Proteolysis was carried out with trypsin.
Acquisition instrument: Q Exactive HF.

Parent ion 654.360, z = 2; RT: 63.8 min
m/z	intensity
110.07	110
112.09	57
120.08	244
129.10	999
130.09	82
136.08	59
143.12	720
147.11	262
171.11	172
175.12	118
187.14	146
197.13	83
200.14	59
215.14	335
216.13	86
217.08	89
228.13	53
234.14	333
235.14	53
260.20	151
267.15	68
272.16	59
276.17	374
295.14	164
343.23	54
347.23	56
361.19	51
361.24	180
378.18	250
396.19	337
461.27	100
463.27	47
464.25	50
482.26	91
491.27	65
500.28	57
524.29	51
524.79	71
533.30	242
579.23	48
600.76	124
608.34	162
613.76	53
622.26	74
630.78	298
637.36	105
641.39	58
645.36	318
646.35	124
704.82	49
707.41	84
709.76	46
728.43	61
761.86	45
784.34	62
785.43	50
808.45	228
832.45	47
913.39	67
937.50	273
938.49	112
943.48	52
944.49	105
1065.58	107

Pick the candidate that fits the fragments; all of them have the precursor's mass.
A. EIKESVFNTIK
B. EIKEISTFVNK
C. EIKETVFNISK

C
b and y ions matched to peaks: 8 for A, 8 for B and 10 for C.

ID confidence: fairly high, 90%
Ion assignments:
- y1, 147.11
- y2, 234.14
- y3, 347.23
- y4, 461.27
- y5, 608.34
- y6, 707.41
- y7, 808.45
- y8, 937.50
- y9^2+, 533.30
- b4, 500.28
- y1-H2O, 129.10
- y1-NH3, 130.09
- y2-H2O, 216.13
- y9-H2O^2+, 524.29
- y9-NH3^2+, 524.79
- b4-H2O, 482.26
- b8-H2O, 943.48
- a2, 215.14
- a3, 343.23
- precursor-H2O^2+, 645.36
- immonium F, 120.08